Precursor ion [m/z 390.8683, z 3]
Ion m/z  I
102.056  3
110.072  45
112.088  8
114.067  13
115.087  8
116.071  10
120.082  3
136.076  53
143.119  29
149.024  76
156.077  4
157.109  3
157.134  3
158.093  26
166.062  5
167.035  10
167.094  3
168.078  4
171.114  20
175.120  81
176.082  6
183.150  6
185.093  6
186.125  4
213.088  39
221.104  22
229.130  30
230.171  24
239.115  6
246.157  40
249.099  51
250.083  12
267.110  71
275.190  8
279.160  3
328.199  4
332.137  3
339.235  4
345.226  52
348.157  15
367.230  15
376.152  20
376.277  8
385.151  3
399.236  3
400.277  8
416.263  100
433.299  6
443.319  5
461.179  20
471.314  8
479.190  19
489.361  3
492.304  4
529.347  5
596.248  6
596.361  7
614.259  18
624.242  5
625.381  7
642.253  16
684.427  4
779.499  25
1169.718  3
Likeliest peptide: EHPDYLAVAR
How sure: high
Error: +0.1 ppm
Explained intensity: 68%
Cleavages seen: 7 of 9
Measured neutral mass: 1169.583 Da
Labelled peaks: 102.056 a1 | 110.072 H immonium | 112.088 R-NH3 immonium | 136.076 Y immonium | 143.119 internal AV-CO | 157.109 y1-H2O | 158.093 y1-NH3 | 171.114 internal AV | 175.120 y1 | 185.093 internal PD-CO | 213.088 internal PD | 229.130 y2-NH3 | 239.115 a2 | 246.157 y2 | 249.099 b2-H2O | 267.110 b2 | 328.199 y3-NH3 | 345.226 y3 | 376.152 internal PDY | 399.236 y4-NH3 | 416.263 y4 | 461.179 b4-H2O | 479.190 b4 | 529.347 y5 | 614.259 a5 | 624.242 b5-H2O | 642.253 b5

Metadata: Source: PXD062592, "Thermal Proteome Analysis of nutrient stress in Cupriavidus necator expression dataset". Material from Cupriavidus necator H16 was analysed. Cells lysed in urea or heated over a 30–100 °C gradient then lysed; tryptic digestion, TMT-10plex labelling for thermal profiling; nano-LC C18, 300 min gradient; Q Exactive positive mode, top-12 DDA HCD; MaxQuant search. Conditions of this sample: strain: H16; material: cells. Proteolysis was carried out with trypsin. Source instrument: Q Exactive. Processing: isotope clusters collapsed and converted to charge 1; other peaks left as measured.